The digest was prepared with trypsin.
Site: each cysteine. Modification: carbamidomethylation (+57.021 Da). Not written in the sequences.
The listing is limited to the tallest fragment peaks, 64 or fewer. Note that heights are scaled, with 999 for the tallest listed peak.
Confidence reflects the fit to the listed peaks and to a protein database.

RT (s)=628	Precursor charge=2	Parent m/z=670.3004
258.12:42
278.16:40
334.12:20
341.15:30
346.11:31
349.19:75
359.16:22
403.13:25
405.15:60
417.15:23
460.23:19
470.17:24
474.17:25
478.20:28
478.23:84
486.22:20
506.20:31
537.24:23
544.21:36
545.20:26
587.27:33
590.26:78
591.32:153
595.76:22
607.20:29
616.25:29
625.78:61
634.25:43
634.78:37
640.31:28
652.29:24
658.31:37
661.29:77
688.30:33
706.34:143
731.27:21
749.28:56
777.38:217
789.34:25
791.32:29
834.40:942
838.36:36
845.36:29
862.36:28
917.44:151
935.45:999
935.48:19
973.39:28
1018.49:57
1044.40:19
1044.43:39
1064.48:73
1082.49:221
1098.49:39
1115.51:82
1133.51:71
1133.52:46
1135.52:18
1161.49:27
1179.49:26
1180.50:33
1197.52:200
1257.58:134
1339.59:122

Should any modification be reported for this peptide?
Reportable modification: yes; oxidation on M4.

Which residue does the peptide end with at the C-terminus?
Lysine (K).

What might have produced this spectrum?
{"AADM(+15.99)TGADIEAMK": 0.99}

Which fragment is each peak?
y2 278.16, y3 349.19, b4 405.15, y4-H2O 460.23, a5 478.20, y4 478.23, b5 506.20, b6-H2O 545.20, y11-H2O++ 590.26, y5 591.32, b7-H2O 616.25, y12-H2O++ 625.78, b7 634.25, y12++ 634.78, parent-H2O++ 661.29, y6 706.34, b8-H2O 731.27, b8 749.28, y7 777.38, y8 834.40, b9 862.36, y9-H2O 917.44, y9 935.45, b10-H2O 973.39, y10-CH4SO 1018.49, b11-H2O 1044.43, y10-H2O 1064.48, y10 1082.49, y11-CH4SO 1133.52, y11-H2O 1179.49, y11-NH3 1180.50, y11 1197.52, parent 1339.59

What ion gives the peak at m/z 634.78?
Peak at m/z 634.78, assigned y12++: the last 12 residues (ADMTGADIEAMK), charge 2+.

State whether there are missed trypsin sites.
No, none.

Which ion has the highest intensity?
Identity of m/z 935.45: y9 - the last 9 residues (TGADIEAMK), charge 1+.